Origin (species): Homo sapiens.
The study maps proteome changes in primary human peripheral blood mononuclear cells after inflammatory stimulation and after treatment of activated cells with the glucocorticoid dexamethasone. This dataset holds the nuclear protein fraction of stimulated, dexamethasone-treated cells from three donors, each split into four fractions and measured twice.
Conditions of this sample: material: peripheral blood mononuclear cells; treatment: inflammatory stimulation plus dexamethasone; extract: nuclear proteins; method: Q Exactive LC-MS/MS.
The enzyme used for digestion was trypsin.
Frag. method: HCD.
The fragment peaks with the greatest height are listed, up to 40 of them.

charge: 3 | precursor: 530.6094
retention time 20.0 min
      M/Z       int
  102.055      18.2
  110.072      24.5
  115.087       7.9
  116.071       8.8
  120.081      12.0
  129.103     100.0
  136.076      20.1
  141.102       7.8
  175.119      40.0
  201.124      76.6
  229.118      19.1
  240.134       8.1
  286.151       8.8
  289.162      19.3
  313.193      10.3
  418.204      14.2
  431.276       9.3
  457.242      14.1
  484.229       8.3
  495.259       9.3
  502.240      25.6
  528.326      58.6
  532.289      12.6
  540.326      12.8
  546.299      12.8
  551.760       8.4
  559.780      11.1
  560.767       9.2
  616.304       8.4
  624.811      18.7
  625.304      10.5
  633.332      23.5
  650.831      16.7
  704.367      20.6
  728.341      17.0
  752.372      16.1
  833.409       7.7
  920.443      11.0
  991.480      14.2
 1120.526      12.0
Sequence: DIIKEASEASKENR - confident
PTMs: none | Elemental formula: C65H112N20O26 | Mass error: +0.4 ppm | Share of listed intensity explained: 44% | Bond coverage: 12 of 13 | Source protein: La-related protein 7 (LARP7, Q4G0J3) | Organism: Homo sapiens | Neutral mass: 1588.806 Da | Order not fixed by the main ion series: D1-I2
Assignments: 102.055 [imm(E)], 175.119 [y1], 201.124 [a2], 229.118 [b2], 289.162 [y2], 418.204 [y3], 546.299 [y4], 551.760 [y10-H2O++], 560.767 [y10++], 616.304 [y5-NH3], 624.811 [y11++], 633.332 [y5], 704.367 [y6], 833.409 [y7], 920.443 [y8], 991.480 [y9], 1120.526 [y10]